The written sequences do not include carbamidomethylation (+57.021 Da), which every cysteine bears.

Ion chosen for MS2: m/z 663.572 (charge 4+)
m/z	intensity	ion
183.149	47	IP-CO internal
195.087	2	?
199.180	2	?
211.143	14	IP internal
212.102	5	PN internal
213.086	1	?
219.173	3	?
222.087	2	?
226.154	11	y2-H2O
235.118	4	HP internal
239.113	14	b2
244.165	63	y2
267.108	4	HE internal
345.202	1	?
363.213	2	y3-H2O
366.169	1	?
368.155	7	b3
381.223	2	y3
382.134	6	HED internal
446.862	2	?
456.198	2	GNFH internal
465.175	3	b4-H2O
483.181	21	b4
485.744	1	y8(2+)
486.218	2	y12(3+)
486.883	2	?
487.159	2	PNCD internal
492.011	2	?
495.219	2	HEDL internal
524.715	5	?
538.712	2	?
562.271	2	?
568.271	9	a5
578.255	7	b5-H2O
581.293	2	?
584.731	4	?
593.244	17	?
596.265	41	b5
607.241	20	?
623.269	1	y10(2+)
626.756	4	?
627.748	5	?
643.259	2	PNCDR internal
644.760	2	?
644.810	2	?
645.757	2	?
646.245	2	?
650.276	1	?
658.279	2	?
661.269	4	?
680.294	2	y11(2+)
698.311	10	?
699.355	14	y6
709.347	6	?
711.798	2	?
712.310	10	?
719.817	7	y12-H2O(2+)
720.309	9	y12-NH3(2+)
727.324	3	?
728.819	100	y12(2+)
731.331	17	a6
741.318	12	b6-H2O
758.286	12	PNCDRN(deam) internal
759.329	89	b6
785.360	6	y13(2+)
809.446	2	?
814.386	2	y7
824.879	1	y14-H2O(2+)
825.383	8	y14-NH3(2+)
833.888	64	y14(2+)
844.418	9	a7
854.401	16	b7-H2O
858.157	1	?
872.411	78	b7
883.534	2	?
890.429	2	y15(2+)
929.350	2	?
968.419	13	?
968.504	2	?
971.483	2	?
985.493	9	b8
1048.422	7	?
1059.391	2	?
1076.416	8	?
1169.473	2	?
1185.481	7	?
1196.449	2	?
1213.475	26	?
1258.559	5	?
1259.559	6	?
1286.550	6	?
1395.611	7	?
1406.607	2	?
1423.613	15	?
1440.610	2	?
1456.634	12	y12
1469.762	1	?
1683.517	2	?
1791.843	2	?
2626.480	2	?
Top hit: THEDLYIIPIPNCDRN(deam)GNFHPK
Probability: 0.98
Modifications: deamidation on N16
Calculated mass: 2650.2598 Da
Matched intensity: 75%
Protein match: Insulin-like growth factor-binding protein 4 (IGFBP4, P22692)
Location: 192-213
Measured neutral mass: 2650.259 Da

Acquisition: The biological source of the sample is Homo sapiens. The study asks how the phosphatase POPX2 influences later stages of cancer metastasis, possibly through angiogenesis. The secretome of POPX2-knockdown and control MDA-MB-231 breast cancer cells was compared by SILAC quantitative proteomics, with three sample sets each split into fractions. The peptides result from digestion with trypsin. Ion dissociation was performed by HCD.